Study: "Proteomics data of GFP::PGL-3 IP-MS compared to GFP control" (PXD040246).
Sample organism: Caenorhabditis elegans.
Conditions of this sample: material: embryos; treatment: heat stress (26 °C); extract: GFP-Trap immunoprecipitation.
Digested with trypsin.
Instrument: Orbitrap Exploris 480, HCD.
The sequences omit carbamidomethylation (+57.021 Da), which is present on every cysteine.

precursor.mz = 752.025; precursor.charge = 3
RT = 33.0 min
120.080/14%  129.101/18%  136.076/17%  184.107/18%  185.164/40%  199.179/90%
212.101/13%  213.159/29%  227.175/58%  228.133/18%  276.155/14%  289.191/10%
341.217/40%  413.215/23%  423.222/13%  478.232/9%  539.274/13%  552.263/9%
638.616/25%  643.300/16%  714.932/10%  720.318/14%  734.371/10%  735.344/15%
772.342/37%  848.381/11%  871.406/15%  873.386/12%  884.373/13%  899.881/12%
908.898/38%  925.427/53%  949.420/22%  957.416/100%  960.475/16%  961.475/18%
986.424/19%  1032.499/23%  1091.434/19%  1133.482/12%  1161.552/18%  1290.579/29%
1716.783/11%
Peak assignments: [(276.155, "y2+ +EK"), (413.215, "y3+ +H"), (643.300, "y5+ +TE"), (772.342, "y6+ +E"), (871.406, "y7+ +V"), (986.424, "y8+ +D"), (1133.482, "y9+ +M[Oxidation]"), (908.898, "y15++"), (957.416, "y16++ +P"), (638.616, "y16+++"), (227.175, "b2+ +LL"), (341.217, "b3+ +N"), (129.101, "y1-H2O+"), (899.881, "y15-H2O++"), (925.427, "y16-CH4SO++"), (199.179, "a2+"), (184.107, "int NP-CO"), (212.101, "int NP"), (228.133, "int LN"), (423.222, "int PPID"), (552.263, "int PPIDE")]
Best match: LLNPPIDETQM[Oxidation]DVETEHEK - 99%
Modifications: oxidation on M11
Elemental formula: C95H152N24O37S
Monoisotopic mass: 2253.0471 Da
Explained intensity: 63%
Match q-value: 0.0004
Species: Caenorhabditis elegans